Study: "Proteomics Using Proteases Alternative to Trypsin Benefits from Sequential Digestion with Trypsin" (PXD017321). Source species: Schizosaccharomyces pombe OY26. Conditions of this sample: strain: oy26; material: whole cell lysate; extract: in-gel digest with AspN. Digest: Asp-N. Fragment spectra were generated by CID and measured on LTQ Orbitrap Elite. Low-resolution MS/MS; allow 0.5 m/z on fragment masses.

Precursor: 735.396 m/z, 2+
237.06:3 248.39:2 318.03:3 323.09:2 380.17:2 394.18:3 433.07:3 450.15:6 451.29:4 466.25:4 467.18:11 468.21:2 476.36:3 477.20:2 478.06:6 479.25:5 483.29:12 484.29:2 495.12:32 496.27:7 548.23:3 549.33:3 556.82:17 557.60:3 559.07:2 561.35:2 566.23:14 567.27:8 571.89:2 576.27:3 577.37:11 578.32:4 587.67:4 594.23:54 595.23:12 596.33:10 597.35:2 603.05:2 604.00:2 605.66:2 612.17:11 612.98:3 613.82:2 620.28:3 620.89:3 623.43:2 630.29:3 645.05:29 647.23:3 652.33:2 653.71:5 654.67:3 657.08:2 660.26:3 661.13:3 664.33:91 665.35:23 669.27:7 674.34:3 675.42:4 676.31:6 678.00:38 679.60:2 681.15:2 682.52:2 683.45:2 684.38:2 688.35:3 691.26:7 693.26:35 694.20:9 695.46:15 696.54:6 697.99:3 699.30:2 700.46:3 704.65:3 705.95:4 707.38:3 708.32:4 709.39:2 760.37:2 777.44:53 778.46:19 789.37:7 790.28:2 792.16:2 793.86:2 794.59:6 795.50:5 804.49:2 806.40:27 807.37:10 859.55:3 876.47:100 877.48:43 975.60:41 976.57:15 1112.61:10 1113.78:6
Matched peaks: {"567.27": "y4", "664.33": "y5", "777.44": "y6", "876.47": "y7", "975.60": "y8", "1112.61": "y9", "556.82": "y9++", "678.00": "y11++", "495.12": "b4", "594.23": "b5", "693.26": "b6", "806.40": "b7", "645.05": "b11++", "394.18": "y3-NH3", "760.37": "y6-NH3", "478.06": "b4-NH3", "576.27": "b5-H2O", "676.31": "b6-NH3", "789.37": "b7-NH3", "467.18": "a4", "566.23": "a5", "496.27": "b4 isotope", "595.23": "b5 isotope", "665.35": "y5 isotope", "694.20": "b6 isotope", "778.46": "y6 isotope", "790.28": "b7-NH3 isotope", "807.37": "b7 isotope", "877.48": "y7 isotope", "976.57": "y8 isotope", "1113.78": "y9 isotope"}
Sequence: DNQHVVLPRTKY
Probability correct: 0.99
Modified residues: none
Elemental formula: C65H104N20O19
Monoisotopic mass: 1468.7787 Da
Backbone bonds with an ion: 8 of 11
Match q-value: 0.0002
Species: Schizosaccharomyces pombe
Measured neutral mass: 1468.777 Da
Order not shown by the fragments: N2-Q3, R9-K11